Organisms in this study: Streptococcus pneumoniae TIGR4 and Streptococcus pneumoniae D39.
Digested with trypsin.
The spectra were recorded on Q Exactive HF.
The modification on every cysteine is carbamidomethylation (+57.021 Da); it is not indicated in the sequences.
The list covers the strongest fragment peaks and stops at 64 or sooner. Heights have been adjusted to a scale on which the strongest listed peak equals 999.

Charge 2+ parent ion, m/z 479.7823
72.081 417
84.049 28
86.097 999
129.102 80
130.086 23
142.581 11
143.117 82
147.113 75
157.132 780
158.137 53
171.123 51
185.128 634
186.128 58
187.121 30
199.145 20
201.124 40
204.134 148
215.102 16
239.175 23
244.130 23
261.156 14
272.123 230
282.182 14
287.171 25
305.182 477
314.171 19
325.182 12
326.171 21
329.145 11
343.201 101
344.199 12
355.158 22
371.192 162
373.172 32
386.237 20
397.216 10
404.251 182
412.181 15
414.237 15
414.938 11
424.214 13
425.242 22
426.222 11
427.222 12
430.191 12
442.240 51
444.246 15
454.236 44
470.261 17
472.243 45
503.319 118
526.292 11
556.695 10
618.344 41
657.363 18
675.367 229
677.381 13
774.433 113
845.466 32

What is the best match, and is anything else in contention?
LAVGDVVTGK (confidence 99%)

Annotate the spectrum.
72.081  V immonium
86.097  L/I immonium
129.102  y1-H2O
130.086  y1-NH3
147.113  y1
157.132  a2
158.137  a2 M+1
185.128  b2
199.145  int. VV
201.124  int. VT
204.134  y2
215.102  int. DV
272.123  int. VGD
287.171  y3-H2O
305.182  y3
314.171  int. DVV
371.192  int. VGDV
386.237  y4-H2O
404.251  y4
414.237  y9-H2O++
503.319  y5
618.344  y6
657.363  y7-H2O
675.367  y7
774.433  y8
845.466  y9

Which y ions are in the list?
y1, y2, y3, y4, y5, y6, y7, y8 and y9.

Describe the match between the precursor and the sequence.
Theoretical m/z = 479.7820, thus error = +0.6 ppm.

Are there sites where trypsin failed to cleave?
Count: 0.

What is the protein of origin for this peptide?
Small ribosomal subunit protein bS1 (rpsA, Q8CWR9, Streptococcus pneumoniae), residues 191 to 200.